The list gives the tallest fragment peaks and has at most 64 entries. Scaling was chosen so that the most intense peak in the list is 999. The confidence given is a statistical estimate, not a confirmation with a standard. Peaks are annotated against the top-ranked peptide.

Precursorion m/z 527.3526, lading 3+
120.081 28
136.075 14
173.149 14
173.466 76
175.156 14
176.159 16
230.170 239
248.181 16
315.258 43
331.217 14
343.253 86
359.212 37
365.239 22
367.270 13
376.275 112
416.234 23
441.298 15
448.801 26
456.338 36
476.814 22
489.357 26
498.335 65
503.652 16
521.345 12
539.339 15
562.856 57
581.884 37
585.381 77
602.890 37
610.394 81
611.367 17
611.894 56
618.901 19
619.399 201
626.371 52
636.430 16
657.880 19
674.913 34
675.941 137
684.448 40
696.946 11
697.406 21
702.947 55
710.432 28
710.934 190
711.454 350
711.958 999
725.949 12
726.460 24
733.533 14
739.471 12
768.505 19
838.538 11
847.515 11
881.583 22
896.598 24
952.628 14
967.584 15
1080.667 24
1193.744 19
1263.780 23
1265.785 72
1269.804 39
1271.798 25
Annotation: 230.170 is intact tag, 619.399 is y6++, 376.275 is y1, 343.253 is b1, 610.394 is y6-H2O++, 585.381 is b3, 498.335 is y4++, 562.856 is y5++, 315.258 is a1, 684.448 is b4, 602.890 is b6++, 456.338 is b2, 448.801 is y3++, 896.598 is y3, 136.075 is imm. Y, 733.533 is y2, 367.270 is y2++, 521.345 is parent-H2O+++, 847.515 is b5
Possible peptides: {"(tmt)-LLEVYK(tmt)K(tmt)": "almost certain"}
Elemental formula: C67[13C]12H133N12[15N]3O17
Monoisotopic mass: 1579.0318 Da
Explained intensity: 30%
Bond coverage: 6 of 6
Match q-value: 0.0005
Source protein: Aspartokinase (CTHT_0067780, G0SGW2)
Location: 65-71
Organism: Chaetomium thermophilum
Observed mass: 1579.036 Da
Order not shown by the fragments: none

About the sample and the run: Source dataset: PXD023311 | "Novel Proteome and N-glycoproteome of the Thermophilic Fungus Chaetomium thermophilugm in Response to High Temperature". Species sampled: Thermochaetoides thermophila. Sample conditions: strain: CGMCC 3.17990; material: mycelium; medium: CCM medium; time: 3 days growth; temperature: 30, 50 and 55 °C mixed in one TMT set; fraction: 5. The proteins underwent trypsin digestion. Instrument used: Q Exactive Plus. Fragmentation used: HCD.